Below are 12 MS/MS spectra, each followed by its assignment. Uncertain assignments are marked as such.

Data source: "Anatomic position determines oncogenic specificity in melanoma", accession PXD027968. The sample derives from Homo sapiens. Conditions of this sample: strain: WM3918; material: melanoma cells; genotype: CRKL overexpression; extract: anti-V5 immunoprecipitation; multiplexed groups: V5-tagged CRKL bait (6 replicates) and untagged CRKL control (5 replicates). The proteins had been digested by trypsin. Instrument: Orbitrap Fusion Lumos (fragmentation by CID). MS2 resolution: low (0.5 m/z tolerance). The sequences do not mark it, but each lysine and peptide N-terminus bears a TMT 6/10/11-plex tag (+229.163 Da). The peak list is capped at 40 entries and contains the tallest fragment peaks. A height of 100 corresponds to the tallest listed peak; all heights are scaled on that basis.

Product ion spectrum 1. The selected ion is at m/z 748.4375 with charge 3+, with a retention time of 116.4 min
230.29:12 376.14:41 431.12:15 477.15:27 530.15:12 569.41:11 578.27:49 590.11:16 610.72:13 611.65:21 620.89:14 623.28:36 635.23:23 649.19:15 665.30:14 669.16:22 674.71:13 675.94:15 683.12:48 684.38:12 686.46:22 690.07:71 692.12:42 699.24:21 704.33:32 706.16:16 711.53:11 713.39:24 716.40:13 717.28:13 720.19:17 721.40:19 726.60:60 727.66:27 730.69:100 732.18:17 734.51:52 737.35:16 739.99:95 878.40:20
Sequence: unidentified

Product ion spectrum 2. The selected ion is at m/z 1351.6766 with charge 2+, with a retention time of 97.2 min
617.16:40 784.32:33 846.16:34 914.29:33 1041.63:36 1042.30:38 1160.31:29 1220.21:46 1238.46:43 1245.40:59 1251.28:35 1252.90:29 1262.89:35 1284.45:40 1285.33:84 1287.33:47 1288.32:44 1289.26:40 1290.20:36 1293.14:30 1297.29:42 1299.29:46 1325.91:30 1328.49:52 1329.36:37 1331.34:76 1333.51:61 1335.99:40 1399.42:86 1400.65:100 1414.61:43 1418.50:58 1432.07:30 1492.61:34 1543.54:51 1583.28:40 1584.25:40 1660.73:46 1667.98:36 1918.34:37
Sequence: no peptide assigned

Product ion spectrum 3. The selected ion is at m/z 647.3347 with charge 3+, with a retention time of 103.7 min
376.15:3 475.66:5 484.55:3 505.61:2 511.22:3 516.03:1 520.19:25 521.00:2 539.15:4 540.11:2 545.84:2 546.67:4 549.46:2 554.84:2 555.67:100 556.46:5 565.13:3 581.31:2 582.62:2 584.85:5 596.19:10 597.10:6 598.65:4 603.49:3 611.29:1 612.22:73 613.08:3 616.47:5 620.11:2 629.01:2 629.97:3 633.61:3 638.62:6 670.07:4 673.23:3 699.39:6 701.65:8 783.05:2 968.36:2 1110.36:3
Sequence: none found

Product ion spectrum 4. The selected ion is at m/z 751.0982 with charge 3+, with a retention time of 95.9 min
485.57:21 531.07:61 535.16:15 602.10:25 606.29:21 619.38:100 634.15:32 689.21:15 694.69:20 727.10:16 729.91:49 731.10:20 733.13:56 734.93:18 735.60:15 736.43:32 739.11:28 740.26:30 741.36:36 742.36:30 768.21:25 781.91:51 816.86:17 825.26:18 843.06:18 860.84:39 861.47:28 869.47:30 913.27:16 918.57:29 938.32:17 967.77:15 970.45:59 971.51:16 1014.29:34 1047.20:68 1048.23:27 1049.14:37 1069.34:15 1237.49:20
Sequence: not identified

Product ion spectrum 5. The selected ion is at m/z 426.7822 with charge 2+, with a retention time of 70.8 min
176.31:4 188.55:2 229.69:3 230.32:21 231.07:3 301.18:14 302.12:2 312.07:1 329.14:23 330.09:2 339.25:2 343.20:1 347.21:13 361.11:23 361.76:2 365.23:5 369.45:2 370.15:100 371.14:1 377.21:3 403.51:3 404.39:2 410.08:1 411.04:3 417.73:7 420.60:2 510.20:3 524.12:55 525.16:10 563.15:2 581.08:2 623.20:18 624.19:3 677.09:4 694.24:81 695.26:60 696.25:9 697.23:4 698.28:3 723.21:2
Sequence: unknown

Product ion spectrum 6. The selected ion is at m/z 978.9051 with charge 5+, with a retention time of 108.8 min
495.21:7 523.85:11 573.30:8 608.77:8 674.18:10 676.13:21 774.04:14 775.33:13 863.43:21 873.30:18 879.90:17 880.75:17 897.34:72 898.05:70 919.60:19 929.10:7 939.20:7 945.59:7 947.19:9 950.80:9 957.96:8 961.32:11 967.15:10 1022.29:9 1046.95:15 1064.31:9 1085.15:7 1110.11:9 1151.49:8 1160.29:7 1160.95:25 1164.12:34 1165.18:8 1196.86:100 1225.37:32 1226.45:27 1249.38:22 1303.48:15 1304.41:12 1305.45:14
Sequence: none found

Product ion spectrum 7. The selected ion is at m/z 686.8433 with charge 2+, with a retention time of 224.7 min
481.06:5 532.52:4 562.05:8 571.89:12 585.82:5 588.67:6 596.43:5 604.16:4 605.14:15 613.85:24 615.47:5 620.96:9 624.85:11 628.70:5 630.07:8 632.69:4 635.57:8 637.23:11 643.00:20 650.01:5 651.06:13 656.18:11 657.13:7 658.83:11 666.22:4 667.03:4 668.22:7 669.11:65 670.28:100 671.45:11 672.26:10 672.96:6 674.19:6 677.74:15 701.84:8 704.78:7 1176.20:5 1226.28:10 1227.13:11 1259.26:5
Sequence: not identified

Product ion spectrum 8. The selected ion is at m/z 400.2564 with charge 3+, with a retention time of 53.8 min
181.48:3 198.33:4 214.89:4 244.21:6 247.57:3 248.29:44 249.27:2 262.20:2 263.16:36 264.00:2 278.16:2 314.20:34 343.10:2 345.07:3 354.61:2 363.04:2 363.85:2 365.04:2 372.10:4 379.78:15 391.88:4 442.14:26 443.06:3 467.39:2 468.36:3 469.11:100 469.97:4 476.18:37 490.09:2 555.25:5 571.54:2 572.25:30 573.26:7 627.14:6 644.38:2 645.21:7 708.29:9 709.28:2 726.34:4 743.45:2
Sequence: not identified

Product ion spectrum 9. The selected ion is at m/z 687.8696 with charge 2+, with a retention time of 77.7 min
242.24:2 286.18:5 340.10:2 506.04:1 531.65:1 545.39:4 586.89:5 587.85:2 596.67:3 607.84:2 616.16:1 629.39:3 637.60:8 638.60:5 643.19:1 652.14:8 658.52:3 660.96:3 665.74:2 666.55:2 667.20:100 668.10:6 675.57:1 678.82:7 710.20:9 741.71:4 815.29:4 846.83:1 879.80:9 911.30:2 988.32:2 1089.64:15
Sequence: no reliable match

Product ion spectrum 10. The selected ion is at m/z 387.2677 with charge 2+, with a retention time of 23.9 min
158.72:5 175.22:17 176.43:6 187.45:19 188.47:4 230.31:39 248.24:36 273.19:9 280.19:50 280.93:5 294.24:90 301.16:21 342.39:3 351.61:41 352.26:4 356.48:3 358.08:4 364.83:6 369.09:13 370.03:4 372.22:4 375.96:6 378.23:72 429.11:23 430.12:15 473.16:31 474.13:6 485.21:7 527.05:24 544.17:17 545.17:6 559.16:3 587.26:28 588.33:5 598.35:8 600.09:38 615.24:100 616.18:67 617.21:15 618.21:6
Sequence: unknown

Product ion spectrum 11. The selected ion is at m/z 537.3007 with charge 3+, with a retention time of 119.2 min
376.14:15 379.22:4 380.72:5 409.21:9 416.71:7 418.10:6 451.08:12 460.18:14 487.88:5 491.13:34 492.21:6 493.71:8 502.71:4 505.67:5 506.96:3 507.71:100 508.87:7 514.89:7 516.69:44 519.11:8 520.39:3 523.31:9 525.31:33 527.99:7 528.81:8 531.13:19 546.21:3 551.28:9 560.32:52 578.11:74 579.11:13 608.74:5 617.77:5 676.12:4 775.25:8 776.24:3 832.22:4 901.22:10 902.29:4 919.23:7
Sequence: MDLSVGSLSDK
ID confidence: confident
Monoisotopic mass: 1608.8799 Da
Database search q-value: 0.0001
Species: Homo sapiens
Matched peaks: y1 (376.14) | y6-H2O++ (409.21) | b6++ (416.71) | y6++ (418.10) | b7-H2O++ (451.08) | b7++ (460.18) | y2 (491.13) | y2 M+1 (492.21) | b8-H2O++ (507.71) | b8++ (516.69) | precursor-H2O+++ (531.13) | b9-H2O++ (551.28) | b9++ (560.32) | y3 (578.11) | y3 M+1 (579.11) | b10-H2O++ (608.74) | b10++ (617.77) | b4 (676.12) | b5 (775.25) | b5 M+1 (776.24) | b6 (832.22) | b7 (919.23)

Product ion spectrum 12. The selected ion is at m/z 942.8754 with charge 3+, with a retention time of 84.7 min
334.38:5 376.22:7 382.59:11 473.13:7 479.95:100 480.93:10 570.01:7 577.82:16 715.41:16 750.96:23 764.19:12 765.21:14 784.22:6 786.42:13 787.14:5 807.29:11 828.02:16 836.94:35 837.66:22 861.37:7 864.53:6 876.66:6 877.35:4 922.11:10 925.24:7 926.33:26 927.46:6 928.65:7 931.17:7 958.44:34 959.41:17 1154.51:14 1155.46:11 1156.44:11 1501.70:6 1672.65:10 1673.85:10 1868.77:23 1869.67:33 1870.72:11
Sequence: TLSSPSLQTDGIAATPVPPPPPPK
ID confidence: fairly confident
Monoisotopic mass: 2825.5944 Da
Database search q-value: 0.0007
Species: Homo sapiens
Matched peaks: y4++ (334.38) | y1 (376.22) | y5++ (382.59) | y2 (473.13) | y7++ (479.95) | y3 (570.01) | y9++ (577.82) | b12++ or b5 (715.41) | b13++ (750.96) | y5 (764.19) | b14++ (786.42) | b15-H2O++ (828.02) | b15++ (836.94) | y6 (861.37) | b17-H2O++ or b17-NH3++ (926.33) | y7 (958.44) | y7 M+1 (959.41) | y9 (1154.51) | y9 M+1 (1155.46) | b15 (1672.65) | b15 M+1 (1673.85) | b17 (1868.77)